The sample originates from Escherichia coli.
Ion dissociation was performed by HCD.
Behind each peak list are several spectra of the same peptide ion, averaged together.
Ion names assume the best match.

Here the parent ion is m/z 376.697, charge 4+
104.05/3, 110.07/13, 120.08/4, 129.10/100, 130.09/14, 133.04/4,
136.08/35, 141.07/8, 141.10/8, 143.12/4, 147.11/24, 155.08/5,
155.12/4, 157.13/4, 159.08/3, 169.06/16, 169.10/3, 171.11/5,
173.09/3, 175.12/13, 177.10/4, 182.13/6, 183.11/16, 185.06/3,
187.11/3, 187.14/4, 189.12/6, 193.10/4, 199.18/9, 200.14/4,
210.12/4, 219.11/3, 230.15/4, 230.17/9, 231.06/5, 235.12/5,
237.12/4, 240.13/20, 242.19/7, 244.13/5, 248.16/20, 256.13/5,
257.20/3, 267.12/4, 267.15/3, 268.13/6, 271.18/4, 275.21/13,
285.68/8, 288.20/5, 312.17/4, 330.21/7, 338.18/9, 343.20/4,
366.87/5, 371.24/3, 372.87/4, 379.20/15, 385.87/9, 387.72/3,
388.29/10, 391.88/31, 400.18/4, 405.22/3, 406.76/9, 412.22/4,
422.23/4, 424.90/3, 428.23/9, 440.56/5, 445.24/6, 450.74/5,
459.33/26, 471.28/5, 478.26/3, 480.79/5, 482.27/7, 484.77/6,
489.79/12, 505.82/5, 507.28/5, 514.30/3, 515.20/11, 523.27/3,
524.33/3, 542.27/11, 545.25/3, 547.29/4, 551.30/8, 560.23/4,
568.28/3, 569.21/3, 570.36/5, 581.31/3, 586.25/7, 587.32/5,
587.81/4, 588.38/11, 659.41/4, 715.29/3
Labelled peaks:
- y1+, 147.11
- y2+, 275.21
- y3+, 388.29
- y4+, 459.33
- y4++, 230.17
- y5+, 588.38
- y6+, 659.41
- y6++, 330.21
- y7++, 387.72
- y8++, 445.24
- y1-H2O+, 129.10
- y1-NH3+, 130.09
- y2-H2O+, 257.20
- y5-H2O+, 570.36
- y5-H2O++, 285.68
- b2-H2O+, 169.06
- b3-H2O+, 268.13
- a2+, 159.08
- int. GVS, 244.13
- int. SK(+114.04)DD, 560.23
Ranking:
1. EGVSK(+114.04)DDAEALKK (prob. 99%)
Mods: a diglycine remnant of ubiquitin on K5
Chemical formula: C62H106N18O25
Backbone bonds with an ion: 8 of 12
Protein: Large ribosomal subunit protein bL12 (rplL, P0A7K2)
Protein positions: 97-109
Organism: Escherichia coli